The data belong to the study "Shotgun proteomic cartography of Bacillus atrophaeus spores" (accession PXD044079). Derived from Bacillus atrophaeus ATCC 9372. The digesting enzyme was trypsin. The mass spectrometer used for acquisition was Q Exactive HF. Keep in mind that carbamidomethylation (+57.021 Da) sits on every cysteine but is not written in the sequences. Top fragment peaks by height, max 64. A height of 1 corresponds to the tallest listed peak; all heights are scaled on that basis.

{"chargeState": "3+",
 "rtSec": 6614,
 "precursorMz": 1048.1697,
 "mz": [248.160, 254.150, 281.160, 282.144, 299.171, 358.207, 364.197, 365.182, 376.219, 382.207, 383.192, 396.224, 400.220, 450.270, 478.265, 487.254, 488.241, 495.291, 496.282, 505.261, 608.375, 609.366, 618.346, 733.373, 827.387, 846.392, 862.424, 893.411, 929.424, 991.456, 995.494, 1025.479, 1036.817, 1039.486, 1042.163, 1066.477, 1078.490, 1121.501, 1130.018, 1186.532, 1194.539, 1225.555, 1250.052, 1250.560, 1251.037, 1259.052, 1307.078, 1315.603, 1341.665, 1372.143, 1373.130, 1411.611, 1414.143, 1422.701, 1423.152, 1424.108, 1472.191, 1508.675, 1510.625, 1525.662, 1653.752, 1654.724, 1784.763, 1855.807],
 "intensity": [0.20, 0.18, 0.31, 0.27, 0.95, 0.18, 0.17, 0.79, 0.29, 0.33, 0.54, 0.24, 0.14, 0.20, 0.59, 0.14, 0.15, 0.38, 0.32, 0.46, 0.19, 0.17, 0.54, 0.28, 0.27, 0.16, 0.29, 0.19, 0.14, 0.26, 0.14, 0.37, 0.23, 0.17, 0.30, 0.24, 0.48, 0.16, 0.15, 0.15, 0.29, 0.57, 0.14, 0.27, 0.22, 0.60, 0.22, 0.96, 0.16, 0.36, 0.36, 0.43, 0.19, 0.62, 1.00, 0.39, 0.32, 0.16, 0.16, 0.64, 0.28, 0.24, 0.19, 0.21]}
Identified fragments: 248.160 (y2), 281.160 (b3-H2O), 282.144 (b3-NH3), 299.171 (b3), 358.207 (y3-H2O), 376.219 (y3), 382.207 (b4-H2O), 383.192 (b4-NH3), 400.220 (b4), 487.254 (y4-H2O), 488.241 (y4-NH3), 495.291 (b5-H2O), 496.282 (b5-NH3), 505.261 (y4), 608.375 (b6-H2O), 609.366 (b6-NH3), 618.346 (y5), 733.373 (y6), 827.387 (y14++), 862.424 (y7), 991.456 (y8), 995.494 (b9-NH3), 1042.163 (prec-H2O+++), 1078.490 (y9), 1121.501 (y19-NH3++), 1130.018 (y19++), 1194.539 (y20++), 1225.555 (y10), 1250.052 (y21-H2O++), 1250.560 (y21-NH3++), 1259.052 (y21++), 1307.078 (y22-NH3++), 1315.603 (y22++), 1341.665 (b12-NH3), 1372.143 (y23++), 1411.611 (y12), 1414.143 (y24-NH3++), 1472.191 (y25++), 1525.662 (y13), 1653.752 (y14)
Suggested sequence: QAVTIIEEQFQAMKNGEFSEEDIEQTK
Posterior probability: 99%
Modified residues: none
Monoisotopic mass: 3141.4812 Da
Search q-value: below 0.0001
Protein's organism: Bacillus atrophaeus
Neutral mass: 3141.487 Da
Residues the ladder does not order: Q1-A2, Q9-M13, G16-E17, T26-K27